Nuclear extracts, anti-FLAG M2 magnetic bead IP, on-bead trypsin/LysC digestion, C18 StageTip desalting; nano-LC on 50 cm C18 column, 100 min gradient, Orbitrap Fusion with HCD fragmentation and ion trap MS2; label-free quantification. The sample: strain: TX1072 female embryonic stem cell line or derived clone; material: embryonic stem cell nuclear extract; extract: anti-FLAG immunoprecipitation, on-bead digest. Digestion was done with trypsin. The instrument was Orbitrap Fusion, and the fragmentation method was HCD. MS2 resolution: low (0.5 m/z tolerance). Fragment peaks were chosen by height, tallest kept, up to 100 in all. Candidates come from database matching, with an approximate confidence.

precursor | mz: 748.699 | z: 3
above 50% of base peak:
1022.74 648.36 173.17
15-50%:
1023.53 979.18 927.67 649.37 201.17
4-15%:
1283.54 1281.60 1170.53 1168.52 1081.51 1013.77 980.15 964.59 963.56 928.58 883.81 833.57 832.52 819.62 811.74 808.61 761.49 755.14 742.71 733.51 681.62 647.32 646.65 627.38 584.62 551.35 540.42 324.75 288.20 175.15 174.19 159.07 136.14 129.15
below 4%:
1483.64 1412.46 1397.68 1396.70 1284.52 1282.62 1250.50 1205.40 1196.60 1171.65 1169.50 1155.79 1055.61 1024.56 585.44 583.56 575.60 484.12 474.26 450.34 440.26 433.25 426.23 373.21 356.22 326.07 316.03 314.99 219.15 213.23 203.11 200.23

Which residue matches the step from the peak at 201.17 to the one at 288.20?
The separation is 87.03, consistent with serine (S) at residue mass 87.03.

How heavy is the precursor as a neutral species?
Neutral mass: 2243.075 Da; formula: (m/z − 1.00728) × 3.

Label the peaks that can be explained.
y18++	1022.74
a2	173.17
y6	648.36
y17++	979.18
b2	201.17
y6 isotope	649.37
y16++	927.67
y6++	324.75
y8	832.52
y13++	755.14
y9	963.56
y14++	819.62
y7	761.49
y18-H2O++	1013.77
b10	1168.52
y1	175.15
b11	1281.60
y9 isotope	964.59
y12++	681.62
b3	288.20
y5	551.35
b11 isotope	1282.62
b10 isotope	1169.50
y4	450.34
b4-H2O	373.21
b13	1483.64
y4-NH3	433.25

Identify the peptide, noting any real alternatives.
SLSCSEEFRELMALPTFGAR (99%)

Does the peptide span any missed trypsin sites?
Missed sites: 1, after R9.

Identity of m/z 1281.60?
The ion b11 accounts for m/z 1281.60: the first 11 residues (SLSCSEEFREL), charge 1+.

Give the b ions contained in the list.
b2, b3, b10, b11 and b13.